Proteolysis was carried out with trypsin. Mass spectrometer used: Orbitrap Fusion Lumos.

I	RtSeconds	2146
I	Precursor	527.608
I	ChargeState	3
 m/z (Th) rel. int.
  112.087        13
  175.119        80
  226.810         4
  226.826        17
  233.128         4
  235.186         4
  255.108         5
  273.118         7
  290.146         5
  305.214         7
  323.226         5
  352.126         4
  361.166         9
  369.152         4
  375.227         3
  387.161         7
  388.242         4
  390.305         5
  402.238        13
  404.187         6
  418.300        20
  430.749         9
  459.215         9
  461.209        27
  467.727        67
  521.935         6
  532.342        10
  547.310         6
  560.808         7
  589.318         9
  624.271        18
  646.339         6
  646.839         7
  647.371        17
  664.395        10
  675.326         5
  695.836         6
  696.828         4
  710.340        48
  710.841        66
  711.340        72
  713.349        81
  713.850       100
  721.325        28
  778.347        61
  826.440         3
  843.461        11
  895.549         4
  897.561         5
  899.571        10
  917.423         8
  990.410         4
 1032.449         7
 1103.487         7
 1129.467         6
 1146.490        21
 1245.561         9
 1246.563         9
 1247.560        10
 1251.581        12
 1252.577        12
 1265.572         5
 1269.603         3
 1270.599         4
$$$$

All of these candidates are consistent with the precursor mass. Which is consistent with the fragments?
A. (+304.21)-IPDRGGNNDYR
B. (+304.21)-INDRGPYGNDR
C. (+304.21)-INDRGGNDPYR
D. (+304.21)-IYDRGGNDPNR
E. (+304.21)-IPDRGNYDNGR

It's B: (+304.21)-INDRGPYGNDR.

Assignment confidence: 99%
Peaks accounted for: 112.087 = imm R-17 | 175.119 = y1 | 273.118 = y2-17 | 290.146 = y2 | 305.214 = intact tag | 361.166 = y6^2 | 387.161 = y3-17 | 390.305 = a1 | 402.238 = b4^2 | 404.187 = y3 | 418.300 = b1 | 430.749 = b5^2 | 459.215 = y8-17^2 | 461.209 = y4 | 467.727 = y8^2 | 521.935 = prec-17^3 | 532.342 = b2 | 560.808 = b7^2 | 589.318 = b8^2 | 624.271 = y5 | 646.339 = b9^2 | 646.839 = b9^2 13C | 647.371 = b3 | 721.325 = y6 | 778.347 = y7 | 843.461 = b5-17 | 917.423 = y8-17 | 1032.449 = y9-17 | 1146.490 = y10-17